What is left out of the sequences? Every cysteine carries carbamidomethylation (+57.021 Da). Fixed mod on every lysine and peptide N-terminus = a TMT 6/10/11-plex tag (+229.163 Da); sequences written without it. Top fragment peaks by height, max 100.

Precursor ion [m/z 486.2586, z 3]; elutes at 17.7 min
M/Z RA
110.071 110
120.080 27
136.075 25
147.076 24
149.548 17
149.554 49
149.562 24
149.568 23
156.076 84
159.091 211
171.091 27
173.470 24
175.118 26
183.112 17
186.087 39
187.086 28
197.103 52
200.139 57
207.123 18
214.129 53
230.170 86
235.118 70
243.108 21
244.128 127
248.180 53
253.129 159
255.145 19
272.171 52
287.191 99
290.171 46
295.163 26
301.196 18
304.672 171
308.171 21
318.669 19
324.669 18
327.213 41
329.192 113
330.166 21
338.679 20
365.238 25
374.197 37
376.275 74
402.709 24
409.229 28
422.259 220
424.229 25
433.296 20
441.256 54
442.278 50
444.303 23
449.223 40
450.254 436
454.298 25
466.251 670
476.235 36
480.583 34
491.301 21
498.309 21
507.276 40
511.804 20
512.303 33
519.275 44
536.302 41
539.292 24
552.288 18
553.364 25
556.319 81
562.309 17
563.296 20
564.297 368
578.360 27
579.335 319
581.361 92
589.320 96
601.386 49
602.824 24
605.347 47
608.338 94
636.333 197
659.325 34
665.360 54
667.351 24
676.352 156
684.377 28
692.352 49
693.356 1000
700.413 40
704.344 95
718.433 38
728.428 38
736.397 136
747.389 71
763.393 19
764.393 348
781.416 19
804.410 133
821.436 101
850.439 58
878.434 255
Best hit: GYWGANLGRPH (99%)
Mods: only the fixed ones
Chemical formula: C64[13C]4H98N19[15N]O16
Theoretical neutral mass: 1455.7574 Da
Mass error: -2.4 ppm
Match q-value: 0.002
Source protein: Small ribosomal subunit protein uS5 (CTHT_0047910, G0SAV4)
Organism: Chaetomium thermophilum
Termini: one end was not made by the enzyme
Explained peaks: 110.071 Imm-H, 136.075 Imm-Y, 156.076 y1, 159.091 Imm-W, 186.087 int. AN, 214.129 int. GR, 230.170 whole tag, 235.118 y2-H2O, 243.108 int. GAN, 253.129 y2, 287.191 b1, 290.171 y5^2, 327.213 int. LGR, 338.679 y6-NH3^2, 374.197 y7-NH3^2, 402.709 y8-NH3^2, 409.229 y3, 422.259 a2, 441.256 int. NLGR, 449.223 y4-NH3, 450.254 b2, 466.251 y4, 480.583 prec-NH3^3, 562.309 y5-NH3, 579.335 y5, 602.824 b9^2, 608.338 a3, 636.333 b3, 665.360 a4, 676.352 y6-NH3, 693.356 b4, 736.397 a5, 747.389 y7-NH3, 764.393 b5, 804.410 y8-NH3, 821.436 y8, 850.439 a6, 878.434 b6

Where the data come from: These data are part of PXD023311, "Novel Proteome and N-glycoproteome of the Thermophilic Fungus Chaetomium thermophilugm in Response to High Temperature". Species sampled: Thermochaetoides thermophila. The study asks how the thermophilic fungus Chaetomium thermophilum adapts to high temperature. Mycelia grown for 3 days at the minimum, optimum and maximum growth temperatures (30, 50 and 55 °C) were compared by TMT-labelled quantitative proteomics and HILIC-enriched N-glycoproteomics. Sample conditions: strain: CGMCC 3.17990; material: mycelium; medium: CCM medium; time: 3 days growth; temperature: 30, 50 and 55 °C mixed in one TMT set; fraction: 11. Proteolytic enzyme: trypsin. Peptides were fragmented with HCD and the spectra were recorded on Q Exactive Plus.